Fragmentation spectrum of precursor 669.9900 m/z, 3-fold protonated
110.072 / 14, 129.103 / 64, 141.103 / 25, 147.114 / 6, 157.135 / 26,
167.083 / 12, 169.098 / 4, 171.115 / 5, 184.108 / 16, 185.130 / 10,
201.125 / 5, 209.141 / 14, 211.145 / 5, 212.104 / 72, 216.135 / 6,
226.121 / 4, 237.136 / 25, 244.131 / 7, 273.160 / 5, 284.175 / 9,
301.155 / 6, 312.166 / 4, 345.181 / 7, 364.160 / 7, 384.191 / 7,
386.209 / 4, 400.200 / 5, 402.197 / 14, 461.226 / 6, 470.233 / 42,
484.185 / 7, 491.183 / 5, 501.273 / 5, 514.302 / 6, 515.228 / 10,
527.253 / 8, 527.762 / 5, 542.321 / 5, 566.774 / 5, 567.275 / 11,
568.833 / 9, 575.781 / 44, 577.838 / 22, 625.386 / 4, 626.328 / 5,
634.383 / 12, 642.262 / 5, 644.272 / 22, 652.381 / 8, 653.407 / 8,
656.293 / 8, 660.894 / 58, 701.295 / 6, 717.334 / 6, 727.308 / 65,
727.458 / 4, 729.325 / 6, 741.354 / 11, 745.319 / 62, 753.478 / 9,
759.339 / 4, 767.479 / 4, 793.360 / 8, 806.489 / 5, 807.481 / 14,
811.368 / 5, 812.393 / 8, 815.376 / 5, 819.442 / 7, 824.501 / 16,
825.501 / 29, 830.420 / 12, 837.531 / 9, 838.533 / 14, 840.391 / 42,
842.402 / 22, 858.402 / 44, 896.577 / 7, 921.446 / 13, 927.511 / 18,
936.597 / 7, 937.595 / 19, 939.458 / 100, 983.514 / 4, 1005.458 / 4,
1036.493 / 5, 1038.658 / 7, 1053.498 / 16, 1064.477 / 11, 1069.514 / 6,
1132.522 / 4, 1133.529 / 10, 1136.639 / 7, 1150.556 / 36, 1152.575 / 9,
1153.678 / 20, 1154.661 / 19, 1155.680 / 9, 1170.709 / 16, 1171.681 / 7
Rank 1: HVYDETIPNPTDENVHK - confident
Chemical formula: C87H130N24O31
Error: +7.4 ppm
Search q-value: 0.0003
Measured neutral mass: 2006.948 Da
Termini: one end was not made by the enzyme
Order not fixed by the main ion series: H1-V2, E13-V15
Fragment matches: y1 = 147.114 | y2 = 284.175 | y5 = 626.328 | y6 = 741.354 | y7 = 842.402 | y8 = 939.458 | y8(2+) = 470.233 | y9 = 1053.498 | y9(2+) = 527.253 | y10 = 1150.556 | y10(2+) = 575.781 | b2 = 237.136 | b3 = 400.200 | b4 = 515.228 | b5 = 644.272 | b6 = 745.319 | b7 = 858.402 | y1-H2O = 129.103 | y8-H2O = 921.446 | y8-H2O(2+) = 461.226 | y10-NH3 = 1133.529 | y10-H2O(2+) = 566.774 | b6-H2O = 727.308 | b6-H2O(2+) = 364.160 | b7-H2O = 840.391 | a2 = 209.141 | int PN-CO = 184.108 | int IP = 211.145 | int PN = 212.104 | int PTDENV = 656.293 | Imm-H = 110.072

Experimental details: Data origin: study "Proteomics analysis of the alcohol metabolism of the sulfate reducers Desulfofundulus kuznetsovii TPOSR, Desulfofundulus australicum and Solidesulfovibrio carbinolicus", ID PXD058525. The sample: material: cells; genotype: wild type; treatment: electron donor: methanol; dose: 20 mM; medium: sulfate basal medium with cobalt and vitamin B12; time: mid-exponential phase. Proteolysis was carried out with trypsin. Note that the data were acquired on Orbitrap Exploris 480 with HCD fragmentation.